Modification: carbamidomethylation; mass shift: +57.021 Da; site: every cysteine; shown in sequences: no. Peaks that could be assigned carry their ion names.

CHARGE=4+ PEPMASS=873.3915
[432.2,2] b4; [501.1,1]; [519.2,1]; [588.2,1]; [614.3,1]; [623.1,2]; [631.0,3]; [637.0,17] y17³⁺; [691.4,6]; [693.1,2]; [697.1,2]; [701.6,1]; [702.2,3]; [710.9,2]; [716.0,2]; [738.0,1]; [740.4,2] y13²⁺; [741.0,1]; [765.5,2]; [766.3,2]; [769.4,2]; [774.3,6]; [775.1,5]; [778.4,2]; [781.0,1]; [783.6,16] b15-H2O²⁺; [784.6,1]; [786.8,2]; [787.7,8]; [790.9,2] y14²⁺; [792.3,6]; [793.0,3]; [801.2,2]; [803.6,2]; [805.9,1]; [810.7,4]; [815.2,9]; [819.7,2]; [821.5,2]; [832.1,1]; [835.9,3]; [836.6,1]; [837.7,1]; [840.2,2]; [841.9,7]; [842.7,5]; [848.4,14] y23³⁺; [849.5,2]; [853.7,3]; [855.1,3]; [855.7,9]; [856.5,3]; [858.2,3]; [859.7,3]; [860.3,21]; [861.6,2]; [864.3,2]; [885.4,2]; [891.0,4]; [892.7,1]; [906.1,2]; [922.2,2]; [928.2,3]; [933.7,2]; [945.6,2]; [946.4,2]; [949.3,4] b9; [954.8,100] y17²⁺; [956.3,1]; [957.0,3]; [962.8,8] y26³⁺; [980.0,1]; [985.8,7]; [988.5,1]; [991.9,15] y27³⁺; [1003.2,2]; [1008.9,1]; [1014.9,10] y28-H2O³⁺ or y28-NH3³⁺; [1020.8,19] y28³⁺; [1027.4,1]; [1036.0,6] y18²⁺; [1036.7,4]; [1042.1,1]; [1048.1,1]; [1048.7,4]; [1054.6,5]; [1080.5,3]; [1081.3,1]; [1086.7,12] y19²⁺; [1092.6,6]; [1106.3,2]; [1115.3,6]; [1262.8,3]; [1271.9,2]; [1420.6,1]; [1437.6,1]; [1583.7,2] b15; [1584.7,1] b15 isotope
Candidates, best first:
#1 DTNTSSSQKPSEGTYPETTSYSIHNETTSQGR (prob. 99%)
Modified residues: none
Calculated monoisotopic mass: 3489.5404 Da
Precursor mass error: -1.0 ppm
Backbone bonds with an ion: 9 of 31
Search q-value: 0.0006
Protein: Protein HBT1 (HBT1, Q07653)
Position in protein: 922-953
Taxon: Saccharomyces cerevisiae

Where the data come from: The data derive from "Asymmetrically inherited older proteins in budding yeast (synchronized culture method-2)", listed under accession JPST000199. Taxonomy: Saccharomyces cerevisiae. Proteolytic enzyme: trypsin. The spectra were recorded on LTQ Orbitrap. Fragment tolerance: 0.5 m/z.